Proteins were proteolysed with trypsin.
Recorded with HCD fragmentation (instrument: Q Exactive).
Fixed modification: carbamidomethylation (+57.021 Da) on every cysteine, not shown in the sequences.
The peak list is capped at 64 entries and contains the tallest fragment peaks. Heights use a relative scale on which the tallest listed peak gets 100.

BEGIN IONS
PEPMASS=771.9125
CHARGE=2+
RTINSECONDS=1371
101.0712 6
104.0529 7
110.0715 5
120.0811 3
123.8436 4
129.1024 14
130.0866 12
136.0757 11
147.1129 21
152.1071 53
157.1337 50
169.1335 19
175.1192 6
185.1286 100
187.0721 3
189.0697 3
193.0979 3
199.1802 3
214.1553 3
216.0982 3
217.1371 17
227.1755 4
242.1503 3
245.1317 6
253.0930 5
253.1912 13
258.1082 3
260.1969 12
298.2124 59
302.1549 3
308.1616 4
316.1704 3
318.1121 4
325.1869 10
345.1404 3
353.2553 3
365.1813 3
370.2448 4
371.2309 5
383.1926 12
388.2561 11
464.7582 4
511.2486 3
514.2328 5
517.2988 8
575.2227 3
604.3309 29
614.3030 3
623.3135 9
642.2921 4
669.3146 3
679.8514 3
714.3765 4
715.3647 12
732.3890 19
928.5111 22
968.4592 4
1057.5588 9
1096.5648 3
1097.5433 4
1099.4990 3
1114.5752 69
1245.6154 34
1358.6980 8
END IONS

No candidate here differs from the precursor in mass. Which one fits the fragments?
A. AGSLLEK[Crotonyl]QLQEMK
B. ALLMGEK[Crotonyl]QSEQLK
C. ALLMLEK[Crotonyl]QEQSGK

B
The number of matched b and y ions is 2 for A, 16 for B and 8 for C.

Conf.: 99%
What each peak is: {"101.0712": "immonium Q", "104.0529": "immonium M", "129.1024": "y1-18", "130.0866": "y1-17", "147.1129": "y1", "157.1337": "a2", "185.1286": "b2", "187.0721": "internal-GE", "189.0697": "internal-MG", "199.1802": "internal-LL-28", "214.1553": "internal-QL-28", "216.0982": "internal-QS", "217.1371": "internal-LM-28", "227.1755": "internal-LL", "242.1503": "internal-QL", "245.1317": "internal-LM", "258.1082": "internal-EQ", "260.1969": "y2", "298.2124": "b3", "302.1549": "internal-LMG", "318.1121": "internal-MGE", "325.1869": "internal-K[Crotonyl]Q", "345.1404": "internal-QSE", "365.1813": "internal-GEK[Crotonyl]-18", "370.2448": "y3-18", "371.2309": "y3-17", "383.1926": "internal-GEK[Crotonyl]", "388.2561": "y3", "464.7582": "y7^2", "511.2486": "internal-GEK[Crotonyl]Q", "514.2328": "internal-MGEK[Crotonyl]", "517.2988": "y4", "604.3309": "y5", "614.3030": "y10-18^2", "623.3135": "y10^2", "679.8514": "y11^2", "714.3765": "y6-18", "715.3647": "y6-17", "732.3890": "y6", "928.5111": "y7", "1057.5588": "y8", "1096.5648": "y9-18", "1097.5433": "y9-17", "1114.5752": "y9", "1245.6154": "y10", "1358.6980": "y11"}